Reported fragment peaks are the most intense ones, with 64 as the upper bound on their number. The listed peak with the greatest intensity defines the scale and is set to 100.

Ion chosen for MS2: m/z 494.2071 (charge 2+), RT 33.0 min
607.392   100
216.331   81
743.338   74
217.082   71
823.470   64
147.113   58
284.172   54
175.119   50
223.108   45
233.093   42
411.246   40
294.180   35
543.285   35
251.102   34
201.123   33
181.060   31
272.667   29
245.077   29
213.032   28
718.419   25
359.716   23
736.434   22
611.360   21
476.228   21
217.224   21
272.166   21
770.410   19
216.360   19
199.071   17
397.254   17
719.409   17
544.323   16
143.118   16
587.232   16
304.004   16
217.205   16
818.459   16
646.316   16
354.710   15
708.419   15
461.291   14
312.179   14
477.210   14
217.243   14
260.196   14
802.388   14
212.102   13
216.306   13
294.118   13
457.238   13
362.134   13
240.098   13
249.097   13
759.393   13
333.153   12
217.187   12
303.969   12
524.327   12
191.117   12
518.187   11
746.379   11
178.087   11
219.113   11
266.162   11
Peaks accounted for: y1 (147.113) | a2 (217.082) | b2 (245.077) | y2 (294.180) | y3 (457.238) | y6 (743.338)
Sequence: DEGNDYFK
ID confidence: good
Chemical formula: C43H58N10O17
Mass error: +1.5 ppm
Intensity explained: 17%
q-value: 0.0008
From protein: Tetratricopeptide repeat protein 4 (TTC4, Q5EA11)
Location: 84-91
Protein's organism: Bos taurus
Precursor neutral mass: 986.400 Da
Stretches of unproven order: D1-E2, G3-D5
Another precursor seems to contribute: YSEPLLHK/2 at m/z 493.77, with b2 (251.102) | y2 (284.172) | y3 (397.254) | y5 (607.392) | y6 (736.434) | y7 (823.470)

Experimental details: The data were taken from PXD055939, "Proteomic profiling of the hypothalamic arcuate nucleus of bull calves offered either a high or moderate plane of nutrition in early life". Sample origin: Bos taurus. Recorded for this sample: material: hypothalamic arcuate nucleus. Proteins were proteolysed with trypsin. The mass spectrometer used was Q Exactive HF, with HCD as the fragmentation method.